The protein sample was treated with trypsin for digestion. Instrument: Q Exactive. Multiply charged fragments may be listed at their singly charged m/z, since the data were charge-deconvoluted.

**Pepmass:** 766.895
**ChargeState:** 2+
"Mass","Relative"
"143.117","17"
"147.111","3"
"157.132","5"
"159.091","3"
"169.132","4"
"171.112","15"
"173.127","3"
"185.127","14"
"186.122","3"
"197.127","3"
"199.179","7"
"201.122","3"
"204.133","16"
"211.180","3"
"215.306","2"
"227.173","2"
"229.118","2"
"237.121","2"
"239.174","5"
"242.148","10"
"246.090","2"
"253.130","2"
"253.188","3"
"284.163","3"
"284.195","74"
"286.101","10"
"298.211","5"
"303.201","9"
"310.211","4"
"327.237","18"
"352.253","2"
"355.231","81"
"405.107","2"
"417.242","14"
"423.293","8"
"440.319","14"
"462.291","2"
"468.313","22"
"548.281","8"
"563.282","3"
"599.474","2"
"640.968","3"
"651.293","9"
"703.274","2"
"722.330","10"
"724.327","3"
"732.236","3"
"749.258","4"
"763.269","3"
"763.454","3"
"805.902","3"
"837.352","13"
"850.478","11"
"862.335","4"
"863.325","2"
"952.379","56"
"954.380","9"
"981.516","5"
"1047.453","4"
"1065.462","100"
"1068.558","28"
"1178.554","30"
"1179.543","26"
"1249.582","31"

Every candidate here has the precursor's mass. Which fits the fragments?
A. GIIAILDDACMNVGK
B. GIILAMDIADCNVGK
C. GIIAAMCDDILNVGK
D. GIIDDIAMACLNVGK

A, peptide GIIAILDDACMNVGK.

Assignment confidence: 99%
Fragment annotation:
143.117 a2
147.111 y1
157.132 int(IA-28)
171.112 b2
185.127 int(IA)
186.122 y2-18
199.179 int(II-28)
201.122 int(LD-28)
204.133 y2
227.173 int(II)
229.118 int(LD)
246.090 int(MN)
284.195 b3
298.211 int(IIA)
303.201 y3
327.237 a4
355.231 b4
405.107 int(DDAC)
417.242 y4
440.319 a5
468.313 b5
548.281 y5
651.293 y6
722.330 y7
837.352 y8
952.379 y9
1047.453 y10-18
1065.462 y10
1178.554 y11
1249.582 y12